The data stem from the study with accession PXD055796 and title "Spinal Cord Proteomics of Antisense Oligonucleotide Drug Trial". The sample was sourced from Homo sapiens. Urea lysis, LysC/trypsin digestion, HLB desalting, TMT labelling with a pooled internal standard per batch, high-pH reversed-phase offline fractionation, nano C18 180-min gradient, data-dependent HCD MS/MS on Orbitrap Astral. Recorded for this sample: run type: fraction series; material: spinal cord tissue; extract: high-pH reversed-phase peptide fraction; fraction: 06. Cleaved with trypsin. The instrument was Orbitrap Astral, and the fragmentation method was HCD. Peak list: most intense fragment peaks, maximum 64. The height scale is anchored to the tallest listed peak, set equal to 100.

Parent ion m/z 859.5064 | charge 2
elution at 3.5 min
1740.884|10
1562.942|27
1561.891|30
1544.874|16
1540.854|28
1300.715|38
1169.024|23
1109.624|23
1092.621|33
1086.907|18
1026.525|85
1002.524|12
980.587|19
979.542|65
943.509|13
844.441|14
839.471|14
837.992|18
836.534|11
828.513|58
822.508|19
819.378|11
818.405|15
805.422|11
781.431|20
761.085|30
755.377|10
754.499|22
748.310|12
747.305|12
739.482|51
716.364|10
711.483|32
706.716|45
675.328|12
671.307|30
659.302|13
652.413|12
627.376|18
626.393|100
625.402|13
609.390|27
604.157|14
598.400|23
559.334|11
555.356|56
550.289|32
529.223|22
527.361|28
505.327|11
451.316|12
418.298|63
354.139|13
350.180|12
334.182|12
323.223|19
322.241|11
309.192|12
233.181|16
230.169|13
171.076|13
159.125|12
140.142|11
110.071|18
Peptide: [TMTpro]-IHALPTGDASK[TMTpro] (99%)
Molecular formula: C64[13C]14H130N16[15N]4O22
Monoisotopic mass: 1717.0020 Da
Precursor error: -2.2 ppm
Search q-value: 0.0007
Species: Homo sapiens
Measured neutral mass: 1716.998 Da
Matched peaks: imm H = 110.071; b1 = 418.298; y1 = 451.316; a2 = 527.361; int. PTGDAS = 529.223; b2 = 555.356; a3 = 598.400; y3 = 609.390; b3 = 626.393; a4 = 711.483; b4 = 739.482; y5 = 781.431; b5 = 836.534; y7 = 979.542; y8 = 1092.621; b8 = 1109.624; y10 = 1300.715